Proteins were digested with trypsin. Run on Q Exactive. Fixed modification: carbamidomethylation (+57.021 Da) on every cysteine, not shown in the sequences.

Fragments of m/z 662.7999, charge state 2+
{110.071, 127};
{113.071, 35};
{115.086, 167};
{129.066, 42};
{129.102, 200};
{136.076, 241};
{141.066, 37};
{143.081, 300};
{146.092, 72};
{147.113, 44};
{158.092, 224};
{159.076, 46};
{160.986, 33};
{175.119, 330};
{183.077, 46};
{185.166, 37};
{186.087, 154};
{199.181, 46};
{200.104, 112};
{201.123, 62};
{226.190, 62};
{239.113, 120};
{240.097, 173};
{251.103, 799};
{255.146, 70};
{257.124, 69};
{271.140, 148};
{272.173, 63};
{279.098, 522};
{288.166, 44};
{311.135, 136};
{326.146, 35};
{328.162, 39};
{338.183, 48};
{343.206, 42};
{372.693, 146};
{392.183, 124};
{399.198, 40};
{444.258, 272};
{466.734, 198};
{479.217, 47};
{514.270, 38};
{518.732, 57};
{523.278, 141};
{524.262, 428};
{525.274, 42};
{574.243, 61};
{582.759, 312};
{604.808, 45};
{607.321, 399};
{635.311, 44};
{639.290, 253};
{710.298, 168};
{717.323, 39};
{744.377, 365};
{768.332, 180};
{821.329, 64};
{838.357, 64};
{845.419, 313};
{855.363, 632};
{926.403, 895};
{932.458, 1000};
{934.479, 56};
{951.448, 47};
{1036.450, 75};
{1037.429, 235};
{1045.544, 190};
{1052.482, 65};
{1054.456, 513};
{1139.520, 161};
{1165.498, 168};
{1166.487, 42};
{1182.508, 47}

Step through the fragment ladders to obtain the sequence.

The precursor has m/z 662.7999 and charge 2+, which gives a neutral mass of 1323.585 Da.

From a start of water plus a proton (19.018), the y ions read from the C-terminal end:
y1 175.119: +156.101 = R
y2 338.183: +163.064 = Y
y3 524.262: +186.079 = W
y4 639.290: +115.028 = D
y5 768.332: +129.042 = E
y6 855.363: +87.031 = S
y7 926.403: +71.040 = A
y8 1054.456: +128.053 = Q
y9 1182.508: +128.052 = Q
Taking the last y ion from MH+ leaves 142.08 = maybe A + A

The b-ion series, read from the N-terminus, with a start of 1.007 (one proton):
b2 143.081: +142.074 = maybe A + A
b3 271.140: +128.059 = Q
b4 399.198: +128.058 = Q

Partial sequence: <142.074>QQASEDWYR.

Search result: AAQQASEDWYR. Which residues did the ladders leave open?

The gap of 142.074 is AA, calculated 142.074.
Peptide mass: 1323.584 Da (calculated).

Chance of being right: 0.99
Peak annotations: 175.12 -> y1; 338.18 -> y2; 524.26 -> y3; 639.29 -> y4; 768.33 -> y5; 855.36 -> y6; 926.40 -> y7; 1054.46 -> y8; 1182.51 -> y9; 143.08 -> b2; 271.14 -> b3; 399.20 -> b4; 158.09 -> y1-NH3; 1036.45 -> y8-H2O; 1037.43 -> y8-NH3; 518.73 -> y8-H2O++; 1165.50 -> y9-NH3; 582.76 -> y9-H2O++; 115.09 -> a2; 141.07 -> int AS-H2O; 159.08 -> int AS; 200.10 -> int AQ; 257.12 -> int QQ; 328.16 -> int AQQ; 136.08 -> immonium Y